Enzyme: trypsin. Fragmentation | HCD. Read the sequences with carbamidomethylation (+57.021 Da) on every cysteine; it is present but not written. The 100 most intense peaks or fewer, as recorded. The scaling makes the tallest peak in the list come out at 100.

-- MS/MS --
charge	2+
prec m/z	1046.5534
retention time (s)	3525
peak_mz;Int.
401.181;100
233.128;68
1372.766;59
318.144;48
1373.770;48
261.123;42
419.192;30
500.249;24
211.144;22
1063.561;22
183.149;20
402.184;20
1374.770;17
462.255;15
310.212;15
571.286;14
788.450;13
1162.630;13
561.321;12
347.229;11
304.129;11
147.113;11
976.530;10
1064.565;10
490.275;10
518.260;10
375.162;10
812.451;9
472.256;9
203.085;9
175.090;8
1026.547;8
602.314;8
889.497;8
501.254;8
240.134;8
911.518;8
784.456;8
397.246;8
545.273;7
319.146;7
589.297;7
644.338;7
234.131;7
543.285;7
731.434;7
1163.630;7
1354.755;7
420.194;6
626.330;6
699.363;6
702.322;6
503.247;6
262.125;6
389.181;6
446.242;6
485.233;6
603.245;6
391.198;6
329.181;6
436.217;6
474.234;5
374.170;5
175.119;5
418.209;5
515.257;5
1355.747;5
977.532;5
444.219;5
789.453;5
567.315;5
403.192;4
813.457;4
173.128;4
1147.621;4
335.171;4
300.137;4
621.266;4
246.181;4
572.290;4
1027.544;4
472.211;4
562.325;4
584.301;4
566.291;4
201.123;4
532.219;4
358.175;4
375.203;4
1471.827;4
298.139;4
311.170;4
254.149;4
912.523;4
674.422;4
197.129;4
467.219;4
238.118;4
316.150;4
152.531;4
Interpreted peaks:
mz,ion
147.113,y1+
175.090,a2+
203.085,b2+
246.181,y2+
298.139,internal VDT-H2O
300.137,b3+
310.212,internal VPI
316.150,internal VDT
318.144,internal PYG
319.146,internal PYG isotope
329.181,internal TGGL
347.229,y3+
397.246,internal PIVS
419.192,internal PYGT
420.194,internal PYGT isotope
462.255,y4+
518.260,internal PYGTV
561.321,y5+
562.325,y5+ isotope
621.266,b6+
702.322,b7-H2O+
731.434,y7+
788.450,y8+
789.453,y8+ isotope
889.497,y9+
976.530,y10+
977.532,y10+ isotope
1063.561,y11+
1064.565,y11+ isotope
1162.630,y12+
1163.630,y12+ isotope
1354.755,y14-H2O+
1355.747,y14-H2O+ isotope
1372.766,y14+
1373.770,y14+ isotope
1374.770,y14+ 2nd isotope
1471.827,y15+
Proposed sequence: AMPYGTVPIVSSTGGLVDTVK
Conf.: firm, 99%
Modified residues: none
Formula: C93H154N22O30S
Precursor mass error: +0.0 ppm
Share of listed intensity explained: 43%
Bond coverage: 15 of 20
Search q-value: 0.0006
Precursor neutral mass: 2091.092 Da
Specificity: one end was not made by the enzyme
Order not shown by the fragments: A1-M2, Y4-T6, P8-I9, G15-L16